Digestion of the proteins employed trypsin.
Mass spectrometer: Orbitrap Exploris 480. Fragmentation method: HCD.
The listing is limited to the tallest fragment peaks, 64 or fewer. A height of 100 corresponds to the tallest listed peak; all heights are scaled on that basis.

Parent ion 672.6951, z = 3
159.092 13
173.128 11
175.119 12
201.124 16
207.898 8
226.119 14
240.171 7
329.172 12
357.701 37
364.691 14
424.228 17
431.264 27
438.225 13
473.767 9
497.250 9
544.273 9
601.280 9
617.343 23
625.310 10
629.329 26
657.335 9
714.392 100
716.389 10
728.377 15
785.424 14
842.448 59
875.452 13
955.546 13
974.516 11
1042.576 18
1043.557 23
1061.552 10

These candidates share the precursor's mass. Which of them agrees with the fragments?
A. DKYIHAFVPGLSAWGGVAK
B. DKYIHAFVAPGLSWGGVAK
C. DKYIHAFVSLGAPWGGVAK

C, that is, DKYIHAFVSLGAPWGGVAK. b and y ions with a match: 10 for A, 10 for B and 16 for C.

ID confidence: 99%
Ion assignments: 431.264 is y5; 617.343 is y6 +W; 714.392 is y7 +P; 357.701 is y7++; 785.424 is y8 +A; 842.448 is y9 +G; 955.546 is y10 +L; 1042.576 is y11 +S; 657.335 is b5; 329.172 is b5++; 728.377 is b6 +A; 364.691 is b6++; 875.452 is b7 +F; 438.225 is b7++; 974.516 is b8 +V; 1061.552 is b9 +S; 201.124 is y2-NH3; 226.119 is b2-H2O; 497.250 is PWGGV internal; 159.092 is immonium W